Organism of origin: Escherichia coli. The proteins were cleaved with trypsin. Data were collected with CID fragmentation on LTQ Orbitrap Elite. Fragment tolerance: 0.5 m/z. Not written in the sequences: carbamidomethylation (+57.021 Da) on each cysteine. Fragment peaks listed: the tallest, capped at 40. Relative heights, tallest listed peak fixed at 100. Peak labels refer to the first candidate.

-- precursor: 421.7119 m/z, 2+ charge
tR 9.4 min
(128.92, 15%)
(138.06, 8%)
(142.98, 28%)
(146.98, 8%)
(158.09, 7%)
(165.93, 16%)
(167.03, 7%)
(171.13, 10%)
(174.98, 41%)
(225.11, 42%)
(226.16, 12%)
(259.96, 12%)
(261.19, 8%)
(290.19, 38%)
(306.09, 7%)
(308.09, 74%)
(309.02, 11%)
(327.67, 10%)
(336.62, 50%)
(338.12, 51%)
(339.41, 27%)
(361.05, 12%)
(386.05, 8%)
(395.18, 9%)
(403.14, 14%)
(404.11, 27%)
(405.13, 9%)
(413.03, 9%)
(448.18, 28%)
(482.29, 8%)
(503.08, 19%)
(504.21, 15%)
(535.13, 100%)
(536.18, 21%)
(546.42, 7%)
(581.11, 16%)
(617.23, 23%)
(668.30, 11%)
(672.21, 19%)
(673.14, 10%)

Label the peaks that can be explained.
y1	174.98
y2	290.19
y3	361.05
y4	448.18
y5	535.13
y6	672.21
y6^2+	336.62
y7^2+	386.05
b2	171.13
b3	308.09
b4	395.18
b5	482.29
b7	668.30
y1-NH3	158.09
a2	142.98
y5 iso1	536.18
y6 iso1	673.14

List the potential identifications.
AVHSSADR (99%)

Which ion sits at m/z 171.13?
The ion at m/z 171.13 is b2, corresponding to the first 2 residues (AV), charge 1+.

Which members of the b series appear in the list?
b2, b3, b4, b5 and b7.

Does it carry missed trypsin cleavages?
Zero.

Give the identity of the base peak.
The signal at m/z 535.13 is annotated y5: the last 5 residues (SSADR), charge 1+.